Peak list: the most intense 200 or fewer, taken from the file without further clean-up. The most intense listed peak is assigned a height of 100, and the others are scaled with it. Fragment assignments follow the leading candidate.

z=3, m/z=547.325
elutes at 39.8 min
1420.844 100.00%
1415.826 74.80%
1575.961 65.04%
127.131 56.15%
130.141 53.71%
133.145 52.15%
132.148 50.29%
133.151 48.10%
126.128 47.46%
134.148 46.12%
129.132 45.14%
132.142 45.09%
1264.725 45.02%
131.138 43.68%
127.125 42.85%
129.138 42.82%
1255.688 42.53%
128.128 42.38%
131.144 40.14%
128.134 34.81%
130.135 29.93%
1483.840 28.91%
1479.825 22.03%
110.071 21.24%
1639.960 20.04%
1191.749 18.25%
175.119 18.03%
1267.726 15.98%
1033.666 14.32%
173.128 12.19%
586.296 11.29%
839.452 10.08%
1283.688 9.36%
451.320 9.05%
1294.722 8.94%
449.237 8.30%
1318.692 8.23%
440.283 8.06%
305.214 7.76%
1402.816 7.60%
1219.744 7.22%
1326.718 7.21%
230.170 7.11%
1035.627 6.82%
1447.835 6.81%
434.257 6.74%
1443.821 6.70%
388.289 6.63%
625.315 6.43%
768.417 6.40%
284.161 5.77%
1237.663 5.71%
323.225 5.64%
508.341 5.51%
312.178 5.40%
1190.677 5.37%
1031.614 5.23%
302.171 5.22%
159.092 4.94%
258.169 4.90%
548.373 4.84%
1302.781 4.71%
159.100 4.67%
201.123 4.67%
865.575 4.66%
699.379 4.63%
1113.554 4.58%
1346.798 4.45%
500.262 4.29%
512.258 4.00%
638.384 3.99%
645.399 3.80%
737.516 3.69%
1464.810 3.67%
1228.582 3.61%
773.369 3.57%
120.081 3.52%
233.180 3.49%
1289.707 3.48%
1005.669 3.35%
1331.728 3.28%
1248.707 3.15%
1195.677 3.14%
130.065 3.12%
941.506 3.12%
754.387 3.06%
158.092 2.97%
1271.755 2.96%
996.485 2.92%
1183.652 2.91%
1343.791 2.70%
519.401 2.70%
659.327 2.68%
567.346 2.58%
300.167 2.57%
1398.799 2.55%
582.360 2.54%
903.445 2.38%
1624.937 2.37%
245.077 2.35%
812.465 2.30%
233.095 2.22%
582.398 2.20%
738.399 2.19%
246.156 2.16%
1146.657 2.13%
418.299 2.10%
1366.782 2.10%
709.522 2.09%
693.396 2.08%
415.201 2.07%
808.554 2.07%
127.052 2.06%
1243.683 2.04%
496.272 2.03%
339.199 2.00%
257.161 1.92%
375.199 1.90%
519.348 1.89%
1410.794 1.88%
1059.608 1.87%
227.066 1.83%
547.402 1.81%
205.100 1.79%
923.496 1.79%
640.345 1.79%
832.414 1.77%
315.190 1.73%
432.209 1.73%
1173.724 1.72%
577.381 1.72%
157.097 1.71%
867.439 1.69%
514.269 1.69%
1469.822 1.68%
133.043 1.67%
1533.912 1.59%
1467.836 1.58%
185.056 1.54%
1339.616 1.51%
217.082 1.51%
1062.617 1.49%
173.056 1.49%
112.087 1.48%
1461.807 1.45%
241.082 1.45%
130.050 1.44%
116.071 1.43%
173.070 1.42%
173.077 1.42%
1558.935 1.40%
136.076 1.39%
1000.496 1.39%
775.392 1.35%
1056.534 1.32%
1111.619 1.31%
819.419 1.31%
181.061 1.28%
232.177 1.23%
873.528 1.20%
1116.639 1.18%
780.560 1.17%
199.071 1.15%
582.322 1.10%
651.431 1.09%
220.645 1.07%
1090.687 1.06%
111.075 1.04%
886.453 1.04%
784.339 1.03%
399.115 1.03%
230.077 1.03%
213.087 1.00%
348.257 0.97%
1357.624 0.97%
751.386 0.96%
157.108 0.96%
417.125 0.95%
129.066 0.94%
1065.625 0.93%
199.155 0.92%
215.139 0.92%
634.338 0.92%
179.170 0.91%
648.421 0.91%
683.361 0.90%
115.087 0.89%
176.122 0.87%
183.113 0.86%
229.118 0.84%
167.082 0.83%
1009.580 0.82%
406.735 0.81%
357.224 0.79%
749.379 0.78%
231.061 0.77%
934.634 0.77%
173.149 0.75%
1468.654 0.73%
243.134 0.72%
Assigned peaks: 175.119 (y1 +R), 775.392 (y6), 832.414 (y7 +G), 903.445 (y8 +A), 737.516 (b1 +(tmtpro)-K(tmtpro)), 808.554 (b2 +A), 865.575 (b3 +G), 1033.666 (b5 +PA), 1219.744 (b6 +W), 1366.782 (b7 +M(ox)), 157.108 (y1-H2O), 158.092 (y1-NH3), 257.161 (y2-NH3), 357.224 (y3-CH4SO), 768.417 (y7-CH4SO), 839.452 (y8-CH4SO), 1302.781 (b7-CH4SO), 1447.835 (b8-H2O), 709.522 (a1), 780.560 (a2), 1005.669 (a5), 1191.749 (a6), 1639.960 (precursor), 112.087 (imm. R-NH3), 159.092 (imm. W), 305.214 (cleaved tag), 126.128 (tag reporter), 127.125 (tag reporter), 127.131 (tag reporter), 128.128 (tag reporter), 128.134 (tag reporter), 129.132 (tag reporter), 129.138 (tag reporter), 130.135 (tag reporter), 130.141 (tag reporter), 131.138 (tag reporter), 131.144 (tag reporter), 132.142 (tag reporter), 132.148 (tag reporter), 133.145 (tag reporter), 133.151 (tag reporter), 134.148 (tag reporter), 176.122 (y1 13C)
Top candidate: (tmtpro)-K(tmtpro)AGPAWM(ox)VR (fairly confident, 90%)
PTMs: a TMTpro tag on the N-terminus, a TMTpro tag on K1 and oxidation on M7
Share of listed intensity explained: 51%
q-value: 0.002
Precursor neutral mass: 1638.953 Da
Stretches of unproven order: P4-A5

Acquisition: Source species: Rattus norvegicus. Sample details: material: hippocampus; time: young adult (8 weeks old at start); tmt mix: ethanol gavage and water gavage rats; fraction: 18. Cleaved with trypsin. Run on Q Exactive HF.